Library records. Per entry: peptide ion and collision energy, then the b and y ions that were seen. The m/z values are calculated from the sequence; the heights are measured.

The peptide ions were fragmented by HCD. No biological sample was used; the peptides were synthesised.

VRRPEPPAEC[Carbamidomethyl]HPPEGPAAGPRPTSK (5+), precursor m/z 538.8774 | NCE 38
147.113/24 "y1"
206.643/6 "b3²⁺"
234.145/8 "y2"
255.169/2 "b4²⁺"
256.177/3 "b2"
319.690/49 "b5²⁺"
335.193/2 "y3"
343.203/2 "y6²⁺"
368.217/6 "b6²⁺"
371.714/5 "y7²⁺"
412.278/8 "b3"
416.743/3 "b7²⁺"
422.226/30 "y13³⁺"
432.245/8 "y4"
443.888/16 "b11³⁺"
452.262/17 "b8²⁺"
454.577/53 "y14³⁺"
476.238/6 "b12³⁺"
491.277/13 "y10²⁺"
516.783/78 "b9²⁺"
519.788/28 "y11²⁺"
551.604/11 "b14³⁺"
570.611/46 "b15³⁺"
584.309/16 "y12²⁺"
596.798/75 "b10²⁺"
602.962/6 "b16³⁺"
626.641/10 "b17³⁺"
632.836/63 "y13²⁺"
638.373/29 "b5"
652.651/4 "y19³⁺"
665.328/100 "b11²⁺"
681.362/49 "y14²⁺"
685.399/16 "y6"
713.854/4 "b12²⁺"
742.421/30 "y7"
813.458/17 "y8"
855.412/6 "b15²⁺"
884.495/9 "y9"
981.548/9 "y10"
1038.569/19 "y11"
1167.612/8 "y12"
1264.664/4 "y13"
1361.717/2 "y14"

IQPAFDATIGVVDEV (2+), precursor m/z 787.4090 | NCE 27
242.150/100 "b2"
247.129/22 "y2"
362.156/32 "y3"
410.240/18 "b4"
461.224/43 "y4"
557.308/49 "b5"
617.314/26 "y6"
844.420/27 "b8"
957.504/22 "b9"
1014.525/38 "b10"
1113.594/33 "b11"

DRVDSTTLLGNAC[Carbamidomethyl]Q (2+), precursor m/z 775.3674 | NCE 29
147.076/48 "y1"
272.135/4 "b2"
307.107/100 "y2"
371.204/5 "b3"
378.144/17 "y3"
388.183/1 "b7²⁺"
444.725/5 "b8²⁺"
486.231/16 "b4"
492.187/4 "y4"
501.267/7 "b9²⁺"
529.777/5 "b10²⁺"
549.209/22 "y5"
573.263/5 "b5"
586.799/5 "b11²⁺"
622.318/41 "b12²⁺"
662.293/18 "y6"
674.310/10 "b6"
702.333/2 "b13²⁺"
775.358/45 "b7"
775.377/45 "y7"
876.424/2 "y8"
888.442/60 "b8"
1001.526/84 "b9"
1058.548/20 "b10"
1172.591/21 "b11"
1243.628/33 "b12"
1403.658/7 "b13"

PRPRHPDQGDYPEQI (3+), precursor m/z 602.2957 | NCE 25
132.102/5 "y1"
260.160/10 "y2"
428.730/3 "b7²⁺"
486.256/4 "y4"
578.784/20 "b10²⁺"
660.316/99 "b11²⁺"
773.363/100 "b13²⁺"
837.393/32 "b14²⁺"

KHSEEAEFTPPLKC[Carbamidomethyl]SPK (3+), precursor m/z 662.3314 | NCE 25
147.113/2 "y1"
244.166/4 "y2"
266.161/12 "b2"
353.193/2 "b3"
406.183/5 "b7²⁺"
415.234/2 "y7²⁺"
463.760/100 "y8²⁺"
479.717/10 "b8²⁺"
482.236/2 "b4"
491.228/2 "y4"
514.284/10 "y9²⁺"
530.241/24 "b9²⁺"
578.767/3 "b10²⁺"
587.818/5 "y10²⁺"
619.323/2 "y5"
627.293/2 "b11²⁺"
652.339/1 "y11²⁺"
682.315/3 "b6"
687.858/3 "y12²⁺"
732.407/3 "y6"
752.379/2 "y13²⁺"
811.358/9 "b7"
816.901/3 "y14²⁺"
829.460/21 "y7"
860.417/49 "y15²⁺"
871.414/5 "b15²⁺"
919.941/3 "b16²⁺"
926.513/48 "y8"
928.946/36 "y16²⁺"
958.427/7 "b8"
1027.560/5 "y9"
1059.474/26 "b9"

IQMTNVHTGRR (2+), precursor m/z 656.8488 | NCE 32
175.119/100 "y1"
242.150/61 "b2"
470.757/16 "y8²⁺"
536.277/25 "y9²⁺"
600.307/32 "y10²⁺"
626.348/25 "y5"
824.408/10 "b7"
1071.548/21 "y9"
1138.579/33 "b10"

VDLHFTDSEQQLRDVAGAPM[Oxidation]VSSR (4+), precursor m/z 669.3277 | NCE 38
175.119/8 "y1"
215.103/4 "b2"
233.126/1 "b4²⁺"
262.151/4 "y2"
298.147/1 "y5²⁺"
328.187/1 "b3"
346.673/100 "y6²⁺"
349.183/29 "y3"
382.192/1 "y7²⁺"
414.698/1 "b7²⁺"
448.251/53 "y4"
465.246/22 "b4"
522.735/1 "b9²⁺"
562.269/1 "b14³⁺"
586.765/1 "b10²⁺"
595.287/22 "y5"
595.292/22 "b15³⁺"
612.314/11 "b5"
631.320/1 "y12²⁺"
650.794/1 "b11²⁺"
687.862/1 "y13²⁺"
692.340/20 "y6"
713.362/2 "b6"
737.355/1 "y20³⁺"
751.891/1 "y14²⁺"
763.377/1 "y7"
785.386/2 "b13²⁺"
815.920/1 "y15²⁺"
820.398/2 "y8"
828.389/5 "b7"
842.900/13 "b14²⁺"
891.435/1 "y9"
892.434/5 "b15²⁺"
915.421/2 "b8"
927.953/2 "b16²⁺"
956.463/8 "b17²⁺"
991.982/2 "b18²⁺"
1044.463/1 "b9"
1105.529/1 "y20²⁺"
1105.531/1 "y11"
1172.522/1 "b10"
1413.664/1 "b12"

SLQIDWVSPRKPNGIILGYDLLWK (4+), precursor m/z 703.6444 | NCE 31
147.113/18 "y1"
201.123/35 "b2"
329.182/16 "b3"
333.192/22 "y2"
446.276/5 "y3"
557.293/2 "b5"
559.360/9 "y4"
602.340/3 "b16³⁺"
674.387/6 "y5"
704.391/100 "b12²⁺"
752.428/6 "y19³⁺"
790.770/6 "y20³⁺"
828.465/18 "y21³⁺"
837.451/8 "y6"
871.151/8 "y22³⁺"
894.472/22 "y7"
942.049/8 "y16²⁺"
985.565/12 "y17²⁺"
1007.556/19 "y8"
1035.099/7 "y18²⁺"
1128.139/6 "y19²⁺"
1185.652/10 "y20²⁺"

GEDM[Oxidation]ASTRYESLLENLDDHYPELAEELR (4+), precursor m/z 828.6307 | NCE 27
175.119/18 "y1"
187.071/44 "b2"
288.203/23 "y2"
302.098/35 "b3"
309.166/4 "y5²⁺"
365.708/3 "y6²⁺"
417.246/9 "y3"
432.679/14 "b8²⁺"
449.134/18 "b4"
478.756/18 "y8²⁺"
520.171/10 "b5"
546.288/16 "y4"
560.288/8 "y9²⁺"
578.732/22 "b10²⁺"
617.325/26 "y5"
622.248/31 "b11²⁺"
628.817/16 "y10²⁺"
678.790/29 "b12²⁺"
686.331/17 "y11²⁺"
719.355/6 "y18³⁺"
730.409/22 "y6"
735.332/17 "b13²⁺"
743.844/26 "y12²⁺"
799.854/10 "b14²⁺"
800.386/39 "y13²⁺"
857.408/69 "y14²⁺"
864.352/10 "b8"
868.757/7 "y21³⁺"
902.440/14 "y22³⁺"
913.417/34 "b16²⁺"
921.929/100 "y15²⁺"
931.451/52 "y23³⁺"
955.130/40 "y24³⁺"
956.505/97 "y8"
978.471/77 "y16²⁺"
1004.141/14 "y25³⁺"
1035.013/12 "y17²⁺"
1042.484/40 "y26³⁺"
1078.529/40 "y18²⁺"
1119.568/18 "y9"
1143.050/6 "y19²⁺"
1156.458/10 "b10"
1243.490/10 "b11"
1256.627/6 "y10"
1356.574/16 "b12"

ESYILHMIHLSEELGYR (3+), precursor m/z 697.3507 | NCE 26
175.119/6 "y1"
217.082/13 "b2"
338.182/1 "y2"
380.145/31 "b3"
395.204/13 "y3"
483.748/2 "y8²⁺"
493.229/13 "b4"
508.288/16 "y4"
552.278/26 "y9²⁺"
562.781/42 "b9²⁺"
606.313/4 "b5"
608.820/7 "y10²⁺"
619.324/21 "b10²⁺"
637.330/16 "y5"
662.840/10 "b11²⁺"
674.340/27 "y11²⁺"
727.361/5 "b12²⁺"
742.869/89 "y12²⁺"
743.372/77 "b6"
766.373/25 "y6"
791.882/10 "b13²⁺"
799.411/100 "y13²⁺"
848.424/4 "b14²⁺"
853.405/85 "y7"
855.953/39 "y14²⁺"
874.413/7 "b7"
937.485/35 "y15²⁺"
966.489/37 "y8"
981.001/7 "y16²⁺"
987.497/12 "b8"
1103.548/11 "y9"
1124.556/4 "b9"
1216.632/6 "y10"
1347.673/2 "y11"

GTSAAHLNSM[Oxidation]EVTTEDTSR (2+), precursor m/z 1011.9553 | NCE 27
363.199/48 "y3"
478.226/17 "y4"
525.242/64 "b6"
638.326/61 "b7"
708.316/16 "y6"
752.369/27 "b8"
809.364/48 "y7"
818.368/100 "y14²⁺"
853.886/39 "y15²⁺"
889.405/17 "y16²⁺"
932.921/17 "y17²⁺"
1385.585/60 "y12"
1498.669/71 "y13"
1635.728/23 "y14"

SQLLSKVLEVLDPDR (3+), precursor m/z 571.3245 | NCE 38
175.119/40 "y1"
216.098/47 "b2"
329.182/16 "b3"
387.199/100 "y3"
478.756/8 "y8²⁺"
502.226/11 "y4"
615.310/24 "y5"
714.378/17 "y6"
843.421/29 "y7"
956.505/17 "y8"
1055.573/15 "y9"

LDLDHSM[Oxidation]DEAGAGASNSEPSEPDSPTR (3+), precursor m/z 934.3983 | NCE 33
175.119/5 "y1"
229.118/2 "b2"
336.669/4 "y6²⁺"
373.219/10 "y3"
457.229/1 "b4"
460.251/45 "y4"
472.195/1 "b8²⁺"
493.233/18 "y9²⁺"
536.716/3 "b9²⁺"
572.235/3 "b10²⁺"
575.278/4 "y5"
594.288/6 "b5"
600.745/9 "b11²⁺"
636.264/4 "b12²⁺"
664.775/7 "b13²⁺"
672.331/59 "y6"
681.320/5 "b6"
700.293/2 "b14²⁺"
801.374/8 "y7"
828.356/4 "b7"
844.347/3 "b17²⁺"
888.406/13 "y8"
943.383/9 "b8"
985.458/100 "y9"
1072.425/7 "b9"
1114.501/10 "y10"
1143.462/9 "b10"
1200.484/7 "b11"
1201.533/14 "y11"
1271.521/8 "b12"
1315.576/5 "y12"
1328.542/5 "b13"
1399.579/5 "b14"
1402.608/7 "y13"
1473.645/2 "y14"
1486.611/1 "b15"
1530.667/1 "y15"
1816.729/1 "b18"

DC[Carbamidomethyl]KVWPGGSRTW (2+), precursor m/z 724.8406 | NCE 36
205.097/1 "y1"
276.065/26 "b2"
306.145/1 "y2"
380.690/1 "y7²⁺"
404.160/12 "b3"
462.246/1 "y3"
473.730/1 "y8²⁺"
503.228/32 "b4"
549.278/1 "y4"
587.312/1 "y10²⁺"
606.299/2 "y5"
663.321/8 "y6"
667.327/1 "y11²⁺"
689.308/4 "b5"
760.374/100 "y7"
946.453/52 "y8"
1045.521/20 "y9"
1173.616/2 "y10"